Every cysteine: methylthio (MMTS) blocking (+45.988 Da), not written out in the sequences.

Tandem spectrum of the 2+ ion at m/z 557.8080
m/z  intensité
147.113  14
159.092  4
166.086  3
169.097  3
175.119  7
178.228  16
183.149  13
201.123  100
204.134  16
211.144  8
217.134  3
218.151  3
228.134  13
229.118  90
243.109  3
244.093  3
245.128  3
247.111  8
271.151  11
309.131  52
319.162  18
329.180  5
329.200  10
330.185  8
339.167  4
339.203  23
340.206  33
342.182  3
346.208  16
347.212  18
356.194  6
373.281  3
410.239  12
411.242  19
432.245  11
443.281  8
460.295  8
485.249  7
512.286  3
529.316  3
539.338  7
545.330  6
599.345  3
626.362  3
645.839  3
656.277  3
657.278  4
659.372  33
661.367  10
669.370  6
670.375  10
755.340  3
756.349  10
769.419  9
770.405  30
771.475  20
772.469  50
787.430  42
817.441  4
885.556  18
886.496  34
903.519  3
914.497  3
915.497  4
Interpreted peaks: 147.113 y1, 201.123 a2, 204.134 y2, 228.134 int(VQ), 229.118 b2, 243.109 int(QN), 319.162 y3, 356.194 int(QNL), 432.245 y4, 545.330 y5, 659.372 y6, 769.419 y7-H2O, 770.405 y7-NH3, 787.430 y7, 886.496 y8
Suggested sequence: DLVQNLLDGK
ID confidence: confident, 99%
Elemental formula: C48H83N13O17
Mass error: -1.4 ppm
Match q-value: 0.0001
Protein: TATA-box binding protein associated factor 4 (Taf4, E9QAP7)
Protein's organism: Mus musculus
Order not shown by the fragments: D1-L2

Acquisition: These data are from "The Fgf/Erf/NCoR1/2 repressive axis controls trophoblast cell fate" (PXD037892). Sample from Mus musculus. The protease used was trypsin. Which fragmentation method? HCD.